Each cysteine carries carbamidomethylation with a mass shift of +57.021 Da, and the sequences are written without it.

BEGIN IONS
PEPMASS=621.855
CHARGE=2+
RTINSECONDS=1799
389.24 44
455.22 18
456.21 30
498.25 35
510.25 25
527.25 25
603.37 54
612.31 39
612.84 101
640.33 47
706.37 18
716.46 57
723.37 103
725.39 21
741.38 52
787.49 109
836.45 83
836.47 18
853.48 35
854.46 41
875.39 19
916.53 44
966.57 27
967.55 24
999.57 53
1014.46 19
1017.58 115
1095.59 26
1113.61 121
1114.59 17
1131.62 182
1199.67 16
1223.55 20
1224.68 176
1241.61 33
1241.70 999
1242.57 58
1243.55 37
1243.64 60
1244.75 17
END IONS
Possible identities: {"KN[-17.0265]TEALTIIEK": "55%"}
Measured neutral mass: 1241.695 Da
Assignments:
* 389.24 = y3+
* 603.37 = y5+
* 716.46 = y6+
* 787.49 = y7+
* 916.53 = y8+
* 1017.58 = y9+
* 1114.59 = y10+
* 456.21 = b4+
* 527.25 = b5+
* 640.33 = b6+
* 741.38 = b7+
* 854.46 = b8+
* 967.55 = b9+
* 999.57 = y9-H2O+
* 723.37 = b7-H2O+
* 836.45 = b8-H2O+
* 612.84 = p-H2O++

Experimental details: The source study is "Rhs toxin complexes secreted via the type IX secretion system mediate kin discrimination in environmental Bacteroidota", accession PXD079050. The biological material was derived from Chryseobacterium nematophagum. Sample details: material: culture supernatant (secreted proteins); time: overnight culture; extract: TCA precipitation. The digest was prepared with trypsin. Acquisition was done on timsTOF HT.